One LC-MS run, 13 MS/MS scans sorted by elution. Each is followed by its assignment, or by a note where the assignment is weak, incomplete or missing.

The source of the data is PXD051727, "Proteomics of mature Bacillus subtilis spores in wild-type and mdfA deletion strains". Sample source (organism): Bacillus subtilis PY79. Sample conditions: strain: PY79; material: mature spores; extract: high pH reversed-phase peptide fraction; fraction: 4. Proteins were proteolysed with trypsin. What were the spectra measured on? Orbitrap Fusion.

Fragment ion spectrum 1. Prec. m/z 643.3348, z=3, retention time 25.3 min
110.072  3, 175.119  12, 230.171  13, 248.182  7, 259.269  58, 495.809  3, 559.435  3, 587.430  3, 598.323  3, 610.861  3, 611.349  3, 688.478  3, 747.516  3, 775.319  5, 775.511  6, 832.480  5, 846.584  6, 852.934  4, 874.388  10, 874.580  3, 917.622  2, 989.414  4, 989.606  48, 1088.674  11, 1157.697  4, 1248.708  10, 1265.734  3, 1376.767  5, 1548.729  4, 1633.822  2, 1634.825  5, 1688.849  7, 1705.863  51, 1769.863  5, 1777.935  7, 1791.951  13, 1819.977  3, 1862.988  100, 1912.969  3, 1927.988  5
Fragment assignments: y1 at 175.119 | b1 at 587.430 | b2 at 688.478 | b3 at 775.511 | b4 at 874.580 | b5 at 989.606 | b6 at 1088.674 | b7 at 1248.708 | b8 at 1376.767 | y6-CH4SO at 775.319 | y7-CH4SO at 874.388 | y8-CH4SO at 989.414 | a1 at 559.435 | a3 at 747.516 | a4 at 846.584 | whole tag at 230.171
Interpretation: [TMT6plex]-K[TMT6plex]TSVDVC[Carbamidomethyl]QM[Oxidation]NDR with an M+1 precursor [99%]
Molecular formula: C72[13C]8H137N21[15N]2O27S2
Monoisotopic mass: 1925.9705 Da
Order not fixed by the main ion series: M9-D11

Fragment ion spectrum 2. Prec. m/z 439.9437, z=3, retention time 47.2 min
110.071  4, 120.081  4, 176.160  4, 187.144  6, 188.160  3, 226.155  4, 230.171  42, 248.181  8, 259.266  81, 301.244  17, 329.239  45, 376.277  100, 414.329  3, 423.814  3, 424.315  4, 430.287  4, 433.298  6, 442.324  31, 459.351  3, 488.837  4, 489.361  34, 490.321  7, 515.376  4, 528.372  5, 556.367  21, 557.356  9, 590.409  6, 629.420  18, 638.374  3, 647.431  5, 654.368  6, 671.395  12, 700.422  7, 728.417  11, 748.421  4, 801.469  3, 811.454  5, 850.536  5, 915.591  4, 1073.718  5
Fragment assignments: y1 at 376.277 | y2 at 489.361 | y3 at 590.409 | y4 at 647.431 | b1 at 329.239 | b2 at 442.324 | b3 at 556.367 | b4 at 671.395 | b5 at 728.417 | y4-H2O at 629.420 | b2-H2O at 424.315 | b4-NH3 at 654.368 | b6-H2O at 811.454 | a1 at 301.244 | a2 at 414.329 | a3 at 528.372 | a5 at 700.422 | whole tag at 230.171
Interpretation: [TMT6plex]-VLNN[Deamidated]GTLK[TMT6plex] [95%]
Molecular formula: C53[13C]8H106N12[15N]2O17
Monoisotopic mass: 1316.8069 Da
Order not fixed by the main ion series: none

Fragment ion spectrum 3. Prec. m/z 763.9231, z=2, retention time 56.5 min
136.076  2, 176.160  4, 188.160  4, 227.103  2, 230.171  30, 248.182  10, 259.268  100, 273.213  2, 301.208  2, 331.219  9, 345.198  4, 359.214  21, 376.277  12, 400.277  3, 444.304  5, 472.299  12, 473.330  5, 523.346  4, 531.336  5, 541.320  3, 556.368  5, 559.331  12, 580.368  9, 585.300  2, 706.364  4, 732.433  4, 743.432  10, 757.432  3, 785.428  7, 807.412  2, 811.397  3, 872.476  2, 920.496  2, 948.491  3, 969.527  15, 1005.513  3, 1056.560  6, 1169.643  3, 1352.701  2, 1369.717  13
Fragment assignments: y1 at 376.277 | b1 at 345.198 | b4 at 706.364 | b5 at 807.412 | y3-CH4SO at 556.368 | whole tag at 230.171
Interpretation: [TMT6plex]-DVFDTVPM[Oxidation]K[TMT6plex] with an M+1 precursor [50%]

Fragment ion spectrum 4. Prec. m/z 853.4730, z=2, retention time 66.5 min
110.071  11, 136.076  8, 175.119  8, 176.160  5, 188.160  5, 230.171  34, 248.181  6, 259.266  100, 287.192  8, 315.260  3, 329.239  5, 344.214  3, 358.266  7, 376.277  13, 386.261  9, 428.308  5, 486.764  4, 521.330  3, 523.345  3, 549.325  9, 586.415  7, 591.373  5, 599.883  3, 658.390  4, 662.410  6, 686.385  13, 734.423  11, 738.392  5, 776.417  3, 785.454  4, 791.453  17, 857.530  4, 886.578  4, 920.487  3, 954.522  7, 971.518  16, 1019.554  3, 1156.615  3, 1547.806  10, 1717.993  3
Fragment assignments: y1 at 175.119 | y6 at 734.423 | y8 at 920.487 | y9 at 1019.554 | y10 at 1156.615 | b1 at 287.192 | b2 at 386.261 | b3 at 549.325 | b4 at 686.385 | b5 at 785.454 | b7 at 971.518 | a2 at 358.266 | a3 at 521.330 | a4 at 658.390 | imm(H) at 110.071 | imm(Y) at 136.076 | whole tag at 230.171
Interpretation: [TMT6plex]-GVYHVADFLAVER with an M+1 precursor [99%]
Molecular formula: C76[13C]4H122N19[15N]O21
Monoisotopic mass: 1703.9198 Da
Order not fixed by the main ion series: A6-D7, F8-E12

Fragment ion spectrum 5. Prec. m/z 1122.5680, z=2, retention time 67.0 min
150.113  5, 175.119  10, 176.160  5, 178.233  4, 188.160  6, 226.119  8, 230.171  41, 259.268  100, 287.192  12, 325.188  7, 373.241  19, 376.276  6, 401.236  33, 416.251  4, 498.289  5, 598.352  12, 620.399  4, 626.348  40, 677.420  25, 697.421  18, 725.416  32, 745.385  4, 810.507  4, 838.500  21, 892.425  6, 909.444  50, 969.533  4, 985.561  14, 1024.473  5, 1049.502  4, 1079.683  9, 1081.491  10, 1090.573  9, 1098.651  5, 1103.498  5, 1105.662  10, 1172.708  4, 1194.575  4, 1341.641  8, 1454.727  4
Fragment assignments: y1 at 175.119 | b1 at 287.192 | b2 at 401.236 | b3 at 498.289 | b4 at 626.348 | b5 at 725.416 | b6 at 838.500 | b7 at 985.561 | b8 at 1098.651 | y8-CH4SO at 909.444 | y9-CH4SO at 1024.473 | y10-CH4SO at 1081.491 | y11-CH4SO at 1194.575 | y12-CH4SO at 1341.641 | y13-CH4SO at 1454.727 | a2 at 373.241 | a4 at 598.352 | a5 at 697.421 | a6 at 810.507 | internal PQV at 325.188 | whole tag at 230.171
Interpretation: [TMT6plex]-GNPQVIFIGN[Deamidated]NISSSYM[Oxidation]R with an M+1 precursor [45%]; [TMT6plex]-GNPQVIFIGNN[Deamidated]ISSSYM[Oxidation]R with an M+1 precursor [40%]

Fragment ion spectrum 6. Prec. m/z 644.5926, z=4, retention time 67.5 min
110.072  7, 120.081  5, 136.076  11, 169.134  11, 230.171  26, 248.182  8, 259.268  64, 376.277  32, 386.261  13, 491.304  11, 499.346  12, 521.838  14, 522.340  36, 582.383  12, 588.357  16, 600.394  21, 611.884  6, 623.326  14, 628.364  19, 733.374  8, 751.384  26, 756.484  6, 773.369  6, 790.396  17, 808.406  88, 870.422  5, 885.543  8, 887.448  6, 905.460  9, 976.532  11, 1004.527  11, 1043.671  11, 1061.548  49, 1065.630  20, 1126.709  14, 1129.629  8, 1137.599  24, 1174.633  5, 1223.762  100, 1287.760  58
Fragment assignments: y1 at 376.277 | y2 at 491.304 | y3 at 628.364 | b2 at 386.261 | b3 at 499.346 | b4 at 600.394 | b6 at 756.484 | b4-H2O at 582.383 | imm(H) at 110.072 | imm(F) at 120.081 | imm(Y) at 136.076 | whole tag at 230.171
Interpretation: [TMT6plex]-GVLTVGTEGTYEPFTYHDK[TMT6plex] with an M+3 precursor [90%]
Molecular formula: C112[13C]8H180N24[15N]2O36
Monoisotopic mass: 2571.3263 Da
Order not fixed by the main ion series: G1-V2, V5-G6, T7-Y16

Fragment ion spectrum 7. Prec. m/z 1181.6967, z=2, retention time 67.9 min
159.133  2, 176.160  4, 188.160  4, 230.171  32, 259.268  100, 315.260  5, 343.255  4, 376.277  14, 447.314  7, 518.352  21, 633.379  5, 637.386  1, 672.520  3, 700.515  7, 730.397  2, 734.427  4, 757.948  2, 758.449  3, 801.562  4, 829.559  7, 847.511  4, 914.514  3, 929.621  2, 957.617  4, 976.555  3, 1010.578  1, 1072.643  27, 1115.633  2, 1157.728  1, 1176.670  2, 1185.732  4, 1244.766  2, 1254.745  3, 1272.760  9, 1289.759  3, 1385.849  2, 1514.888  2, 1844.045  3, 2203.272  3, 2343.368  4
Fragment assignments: y1 at 376.277 | y2 at 447.314 | y3 at 518.352 | y4 at 633.379 | y5 at 734.427 | y6 at 847.511 | y7 at 976.555 | y9 at 1176.670 | y10 at 1289.759 | b1 at 343.255 | b2 at 700.515 | b3 at 829.559 | b4 at 957.617 | b5 at 1072.643 | b6 at 1185.732 | b7 at 1272.760 | b8 at 1385.849 | b9 at 1514.888 | b9++ at 757.948 | b12 at 1844.045 | b7-H2O at 1254.745 | a1 at 315.260 | a2 at 672.520 | a3 at 801.562 | a4 at 929.621 | a6 at 1157.728 | a7 at 1244.766 | internal K[TMT6plex]EQD at 730.397 | whole tag at 230.171 | b9++ isotope at 758.449
Interpretation: [TMT6plex]-LK[TMT6plex]EQDLSIELTDAAK[TMT6plex] with an M+1 precursor [99%]
Molecular formula: C96[13C]12H184N21[15N]3O33
Monoisotopic mass: 2360.3771 Da
Order not fixed by the main ion series: none

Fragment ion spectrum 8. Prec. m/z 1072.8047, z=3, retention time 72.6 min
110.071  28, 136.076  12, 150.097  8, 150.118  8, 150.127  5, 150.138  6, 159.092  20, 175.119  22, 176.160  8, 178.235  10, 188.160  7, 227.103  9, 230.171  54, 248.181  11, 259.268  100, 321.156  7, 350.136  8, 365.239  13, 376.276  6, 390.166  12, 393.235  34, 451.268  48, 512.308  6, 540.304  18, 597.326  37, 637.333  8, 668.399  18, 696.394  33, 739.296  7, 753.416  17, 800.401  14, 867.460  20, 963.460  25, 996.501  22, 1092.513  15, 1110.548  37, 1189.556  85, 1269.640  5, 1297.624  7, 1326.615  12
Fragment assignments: y1 at 175.119 | y3 at 451.268 | y5 at 637.333 | y6 at 800.401 | y7 at 963.460 | y8 at 1092.513 | y9 at 1189.556 | y10 at 1326.615 | b1 at 393.235 | b2 at 540.304 | b3 at 597.326 | b4 at 696.394 | b5 at 753.416 | b6 at 867.460 | b7 at 996.501 | b8 at 1110.548 | y2-NH3 at 321.156 | a1 at 365.239 | a2 at 512.308 | a4 at 668.399 | internal PE at 227.103 | internal YAD at 350.136 | internal PEY at 390.166 | internal PEYYAD at 739.296 | imm(H) at 110.071 | imm(Y) at 136.076 | imm(W) at 159.092 | whole tag at 230.171
Interpretation: [TMT6plex]-YFGVGNENWGC[Carbamidomethyl]GGNM[Oxidation]HPEYYADLYR with an M+2 precursor [75%]; [TMT6plex]-YFGVGNENW[Oxidation]GC[Carbamidomethyl]GGNMHPEYYADLYR with an M+2 precursor [15%]; [TMT6plex]-YFGVGNENWGC[Carbamidomethyl]GGN[Deamidated]M[Oxidation]HPEYYADLYR with an M+1 precursor [10%]

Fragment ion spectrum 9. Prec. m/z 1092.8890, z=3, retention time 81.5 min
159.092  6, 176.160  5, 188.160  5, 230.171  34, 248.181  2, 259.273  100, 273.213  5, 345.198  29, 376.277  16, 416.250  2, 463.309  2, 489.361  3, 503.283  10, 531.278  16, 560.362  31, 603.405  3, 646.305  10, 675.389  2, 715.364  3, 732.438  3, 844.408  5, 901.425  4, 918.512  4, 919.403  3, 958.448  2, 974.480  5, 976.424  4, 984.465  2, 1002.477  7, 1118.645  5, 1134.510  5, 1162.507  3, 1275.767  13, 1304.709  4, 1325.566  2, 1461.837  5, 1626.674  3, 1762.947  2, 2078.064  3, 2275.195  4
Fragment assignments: y1 at 376.277 | y2 at 489.361 | y3 at 603.405 | y6 at 918.512 | y7 at 1275.767 | y9 at 1461.837 | y11 at 1762.947 | y13 at 2078.064 | b1 at 345.198 | b2 at 531.278 | b4 at 715.364 | b5 at 844.408 | b6 at 901.425 | b7 at 1002.477 | b7-H2O at 984.465 | a2 at 503.283 | a7 at 974.480 | imm(W) at 159.092 | whole tag at 230.171
Interpretation: [TMT6plex]-DWPSEGTPVWEWDADK[TMT6plex]GEENIK[TMT6plex] with an M+1 precursor [99%]
Molecular formula: C140[13C]12H222N31[15N]3O46
Monoisotopic mass: 3274.6391 Da
Order not fixed by the main ion series: P3-S4, P8-V9, W10-E11, W12-D13, A14-D15, G17-E19

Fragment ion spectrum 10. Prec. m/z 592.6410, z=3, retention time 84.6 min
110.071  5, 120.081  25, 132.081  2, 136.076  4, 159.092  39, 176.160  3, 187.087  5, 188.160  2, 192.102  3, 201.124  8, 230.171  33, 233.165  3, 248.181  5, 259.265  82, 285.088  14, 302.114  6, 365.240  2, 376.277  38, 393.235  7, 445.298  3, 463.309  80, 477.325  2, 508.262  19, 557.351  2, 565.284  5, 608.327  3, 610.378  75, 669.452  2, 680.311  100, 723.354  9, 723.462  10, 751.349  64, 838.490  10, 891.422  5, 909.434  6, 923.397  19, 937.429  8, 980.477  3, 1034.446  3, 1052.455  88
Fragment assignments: y1 at 376.277 | y2 at 463.309 | y3 at 610.378 | y4 at 723.462 | y5 at 838.490 | b1 at 393.235 | b2 at 508.262 | b3 at 565.284 | b4 at 680.311 | b5 at 751.349 | b6 at 937.429 | b7 at 1052.455 | y2-H2O at 445.298 | b7-H2O at 1034.446 | a1 at 365.240 | a5 at 723.354 | a6 at 909.434 | internal WD at 302.114 | imm(F) at 120.081 | imm(Y) at 136.076 | imm(W) at 159.092 | whole tag at 230.171
Interpretation: [TMT6plex]-YDGDAWDIFSK[TMT6plex] with an M+1 precursor [99%]
Molecular formula: C77[13C]8H121N15[15N]2O24
Monoisotopic mass: 1773.8979 Da
Order not fixed by the main ion series: none

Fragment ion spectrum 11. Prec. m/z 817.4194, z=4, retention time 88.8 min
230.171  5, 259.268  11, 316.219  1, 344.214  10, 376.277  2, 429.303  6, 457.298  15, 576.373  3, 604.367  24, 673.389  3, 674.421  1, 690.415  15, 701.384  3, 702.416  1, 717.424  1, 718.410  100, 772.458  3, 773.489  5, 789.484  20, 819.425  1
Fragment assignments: y1 at 376.277 | y4 at 773.489 | b5 at 819.425 | whole tag at 230.171
Interpretation: [TMT6plex]-TM[Oxidation]LNNIIEN[Deamidated]NDGPFENSTIQHIFK[TMT6plex] with an M+2 precursor [15%]; [TMT6plex]-TM[Oxidation]LNNIIENN[Deamidated]DGPFENSTIQHIFK[TMT6plex] with an M+2 precursor [15%]; [TMT6plex]-TM[Oxidation]LNNIIENNDGPFEN[Deamidated]STIQHIFK[TMT6plex] with an M+2 precursor [15%]

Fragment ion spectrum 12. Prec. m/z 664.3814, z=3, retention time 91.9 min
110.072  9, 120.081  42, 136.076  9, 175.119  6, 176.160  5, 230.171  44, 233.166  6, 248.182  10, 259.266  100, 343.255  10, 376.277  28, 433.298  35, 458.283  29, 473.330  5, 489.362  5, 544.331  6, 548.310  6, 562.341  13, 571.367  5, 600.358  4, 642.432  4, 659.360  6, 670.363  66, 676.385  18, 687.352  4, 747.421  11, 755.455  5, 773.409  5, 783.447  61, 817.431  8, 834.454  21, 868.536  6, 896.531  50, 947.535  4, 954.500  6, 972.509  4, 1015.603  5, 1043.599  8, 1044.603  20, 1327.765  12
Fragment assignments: y1 at 376.277 | y2 at 433.298 | y3 at 562.341 | y4 at 676.385 | y5 at 747.421 | y6 at 834.454 | y7 at 947.535 | b1 at 343.255 | b2 at 458.283 | b4 at 670.363 | b5 at 783.447 | b6 at 896.531 | b7 at 1043.599 | y3-H2O at 544.331 | y4-NH3 at 659.360 | y6-NH3 at 817.431 | a5 at 755.455 | a6 at 868.536 | a7 at 1015.603 | imm(F) at 120.081 | whole tag at 230.171 | b7 isotope at 1044.603
Interpretation: [TMT6plex]-IDPDILFISANEGK[TMT6plex] with an M+1 precursor [99%]
Molecular formula: C85[13C]8H150N18[15N]2O27
Monoisotopic mass: 1989.1188 Da
Order not fixed by the main ion series: P3-D4

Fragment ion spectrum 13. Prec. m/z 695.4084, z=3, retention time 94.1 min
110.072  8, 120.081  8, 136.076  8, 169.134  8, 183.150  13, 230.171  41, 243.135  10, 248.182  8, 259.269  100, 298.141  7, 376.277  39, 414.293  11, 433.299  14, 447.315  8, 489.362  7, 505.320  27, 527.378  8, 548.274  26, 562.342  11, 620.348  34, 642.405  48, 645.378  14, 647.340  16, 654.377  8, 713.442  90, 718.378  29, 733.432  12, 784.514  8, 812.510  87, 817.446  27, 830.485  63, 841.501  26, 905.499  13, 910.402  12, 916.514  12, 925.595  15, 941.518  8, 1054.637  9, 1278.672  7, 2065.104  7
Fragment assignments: y1 at 376.277 | y2 at 505.320 | y3 at 620.348 | y4 at 733.432 | y5 at 830.485 | b2 at 414.293 | b3 at 527.378 | b4 at 642.405 | b5 at 713.442 | b6 at 812.510 | b7 at 925.595 | b8 at 1054.637 | y6-NH3 at 941.518 | a6 at 784.514 | internal LE at 243.135 | whole tag at 230.171
Interpretation: [TMT6plex]-AIIDAVLEAQPIDEK[TMT6plex] with an M+1 precursor [99%]
Molecular formula: C88[13C]8H161N19[15N]2O29
Monoisotopic mass: 2082.1978 Da
Order not fixed by the main ion series: A1-I2, A9-Q10